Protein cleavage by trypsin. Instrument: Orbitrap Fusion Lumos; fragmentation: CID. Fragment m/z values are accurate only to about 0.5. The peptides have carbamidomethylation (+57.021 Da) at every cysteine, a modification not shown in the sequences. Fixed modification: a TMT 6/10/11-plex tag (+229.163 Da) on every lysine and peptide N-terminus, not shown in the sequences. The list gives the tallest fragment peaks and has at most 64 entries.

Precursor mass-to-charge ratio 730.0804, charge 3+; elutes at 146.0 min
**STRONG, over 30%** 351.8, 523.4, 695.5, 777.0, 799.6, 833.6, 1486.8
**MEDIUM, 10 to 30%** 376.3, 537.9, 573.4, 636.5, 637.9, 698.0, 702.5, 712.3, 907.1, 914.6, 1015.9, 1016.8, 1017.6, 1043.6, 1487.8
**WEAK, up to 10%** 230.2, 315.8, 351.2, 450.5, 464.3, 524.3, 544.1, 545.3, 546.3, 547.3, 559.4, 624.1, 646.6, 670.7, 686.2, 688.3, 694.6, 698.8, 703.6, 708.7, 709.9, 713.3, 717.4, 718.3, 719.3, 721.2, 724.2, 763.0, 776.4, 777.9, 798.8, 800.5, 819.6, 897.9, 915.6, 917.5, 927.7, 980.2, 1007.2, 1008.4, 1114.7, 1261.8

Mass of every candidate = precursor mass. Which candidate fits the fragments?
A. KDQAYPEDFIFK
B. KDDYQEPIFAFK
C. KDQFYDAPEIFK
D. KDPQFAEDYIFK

(D)

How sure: 0.99
Ion assignments: 351.8: b2(2+) | 695.5: y9(2+) or b8(2+) | 523.4: y2 | 1486.8: y10 | 777.0: b9(2+) | 833.6: b10(2+) | 799.6: y4 or b3 | 637.9: b7(2+) | 636.5: y3 | 702.5: b2 | 573.4: b6(2+) | 537.9: b5(2+) | 914.6: y5 | 376.3: y1 | 1487.8: y10+i | 907.1: b11(2+) | 1043.6: y6 | 464.3: b4(2+) | 1114.7: y7 | 524.3: y2+i | 1261.8: y8 | 703.6: b2+i | 559.4: a1 | 915.6: y5+i | 927.7: b4 | 724.2: precursor-18(3+)